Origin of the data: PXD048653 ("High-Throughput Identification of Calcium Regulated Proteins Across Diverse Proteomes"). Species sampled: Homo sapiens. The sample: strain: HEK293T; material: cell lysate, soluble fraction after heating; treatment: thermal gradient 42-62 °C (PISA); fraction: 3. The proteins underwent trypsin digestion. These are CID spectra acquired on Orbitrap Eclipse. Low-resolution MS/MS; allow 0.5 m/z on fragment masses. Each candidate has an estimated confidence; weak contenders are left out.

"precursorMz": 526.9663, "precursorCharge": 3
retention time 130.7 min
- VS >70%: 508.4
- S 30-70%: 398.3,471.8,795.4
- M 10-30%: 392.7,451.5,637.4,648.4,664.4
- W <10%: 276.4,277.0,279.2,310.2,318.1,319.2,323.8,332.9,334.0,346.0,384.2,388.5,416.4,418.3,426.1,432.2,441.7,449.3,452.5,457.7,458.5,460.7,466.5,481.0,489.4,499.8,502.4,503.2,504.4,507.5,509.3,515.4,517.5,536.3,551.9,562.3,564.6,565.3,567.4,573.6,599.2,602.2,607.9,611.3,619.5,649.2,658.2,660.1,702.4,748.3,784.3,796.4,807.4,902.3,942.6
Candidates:
* (tmtpro)-LVM(ox)MFEGK(tmtpro) - 0.60
* (tmtpro)-LVMM(ox)FEGK(tmtpro) - 0.35
Positional isomers that this scan does not fully resolve.
From protein: Allograft inflammatory factor 1-like (AIF1L, Q9BQI0)
Position in protein: 122-129
Assignments (top candidate): y4++ = 392.7 | b4++ = 398.3 | b1 = 418.3 | y1 = 451.5 | y1 isotope = 452.5 | b5++ = 471.8 | a2 = 489.4 | y2 = 508.4 | y2 isotope = 509.3 | b2 = 517.5 | b6++ = 536.3 | y3-H2O = 619.5 | y3 = 637.4 | b3 = 664.4 | b4 = 795.4 | b4 isotope = 796.4 | b5 = 942.6